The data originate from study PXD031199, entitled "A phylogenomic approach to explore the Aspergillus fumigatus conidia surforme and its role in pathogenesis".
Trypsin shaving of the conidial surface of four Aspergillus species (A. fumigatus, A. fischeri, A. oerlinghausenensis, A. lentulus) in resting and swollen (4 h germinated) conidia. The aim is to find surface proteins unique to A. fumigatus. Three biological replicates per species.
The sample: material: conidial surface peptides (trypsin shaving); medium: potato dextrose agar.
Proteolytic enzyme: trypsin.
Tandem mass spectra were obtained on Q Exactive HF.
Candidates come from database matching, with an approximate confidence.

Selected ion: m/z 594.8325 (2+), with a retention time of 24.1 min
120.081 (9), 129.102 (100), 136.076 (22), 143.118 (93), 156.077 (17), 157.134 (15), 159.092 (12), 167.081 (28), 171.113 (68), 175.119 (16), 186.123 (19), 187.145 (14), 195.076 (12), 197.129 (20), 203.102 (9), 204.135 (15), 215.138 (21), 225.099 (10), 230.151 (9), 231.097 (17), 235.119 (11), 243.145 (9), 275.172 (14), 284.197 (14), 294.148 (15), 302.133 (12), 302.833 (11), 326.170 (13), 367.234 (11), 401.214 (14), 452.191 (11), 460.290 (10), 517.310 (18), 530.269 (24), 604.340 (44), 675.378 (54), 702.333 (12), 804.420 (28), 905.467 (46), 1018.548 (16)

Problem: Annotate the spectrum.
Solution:
y_1-H2O 129.102
a_2 143.118
b_2 171.113
y_2-H2O 186.123
int LT-CO 187.145
int LT-H2O 197.129
int TE-CO 203.102
y_2 204.135
int LT 215.138
int TE 231.097
int GGK 243.145
y_3 275.172
b_3 284.197
int TEA 302.133
b_4-H2O 367.234
y_5 460.290
y_6 517.310
y_7 604.340
y_8 675.378
y_9 804.420
y_10 905.467
y_11 1018.548

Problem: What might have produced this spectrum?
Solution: AVLTEASGGKAGK
Estimated probability: 99%
Close rivals: -

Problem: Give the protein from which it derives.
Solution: Cofilin (ALT_6875, A0AAN6BPC4, Aspergillus lentulus), residues 147 to 159; it is shared, with other genes numbering 1.

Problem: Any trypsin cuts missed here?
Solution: The number of missed sites is 1: after K10.

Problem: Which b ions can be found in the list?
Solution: b2 and b3.

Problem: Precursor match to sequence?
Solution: Calc. m/z 594.8328, error -0.5 ppm.